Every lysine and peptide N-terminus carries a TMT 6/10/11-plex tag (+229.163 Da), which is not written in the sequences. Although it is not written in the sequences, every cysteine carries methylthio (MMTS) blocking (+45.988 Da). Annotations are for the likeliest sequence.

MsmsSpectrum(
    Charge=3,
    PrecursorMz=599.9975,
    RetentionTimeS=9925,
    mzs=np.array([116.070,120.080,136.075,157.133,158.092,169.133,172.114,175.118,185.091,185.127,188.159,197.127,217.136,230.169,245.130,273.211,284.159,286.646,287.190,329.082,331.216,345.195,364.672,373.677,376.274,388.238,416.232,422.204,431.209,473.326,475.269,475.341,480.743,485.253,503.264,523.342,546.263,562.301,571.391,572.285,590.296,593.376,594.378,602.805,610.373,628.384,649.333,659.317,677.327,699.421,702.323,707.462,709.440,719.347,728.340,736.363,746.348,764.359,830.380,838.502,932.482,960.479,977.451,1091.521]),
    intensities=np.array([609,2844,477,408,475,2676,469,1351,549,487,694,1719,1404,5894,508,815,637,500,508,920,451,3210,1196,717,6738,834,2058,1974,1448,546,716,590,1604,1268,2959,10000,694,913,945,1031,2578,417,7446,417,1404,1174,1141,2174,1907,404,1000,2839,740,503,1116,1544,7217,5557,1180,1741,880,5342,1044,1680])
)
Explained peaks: 376.27 -> y1; 523.34 -> y2; 594.38 -> y3; 707.46 -> y4; 838.50 -> y5; 345.20 -> b1; 416.23 -> b2; 503.26 -> b3; 590.30 -> b4; 677.33 -> b5; 764.36 -> b6; 960.48 -> b8; 1091.52 -> b9; 485.25 -> b3-18; 572.29 -> b4-18; 659.32 -> b5-18; 746.35 -> b6-18; 388.24 -> a2; 475.27 -> a3; 562.30 -> a4; 649.33 -> a5; 736.36 -> a6; 932.48 -> a8; 157.13 -> internal LA-28; 169.13 -> internal PV-28; 185.09 -> internal SP; 185.13 -> internal LA; 197.13 -> internal PV; 217.14 -> internal ML-28; 245.13 -> internal ML; 284.16 -> internal SPV; 120.08 -> immonium F; 230.17 -> whole tag
Peptide call: DASSSSPVMLAFK
Certainty: very high, 99%
Alternative assignments: none found
Share of listed intensity explained: 77% | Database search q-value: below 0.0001 | Precursor neutral mass: 1796.971 Da

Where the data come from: Organisms in this study: Mus musculus and Rattus norvegicus. The protein sample was treated with trypsin for digestion. Acquired on Q Exactive HF.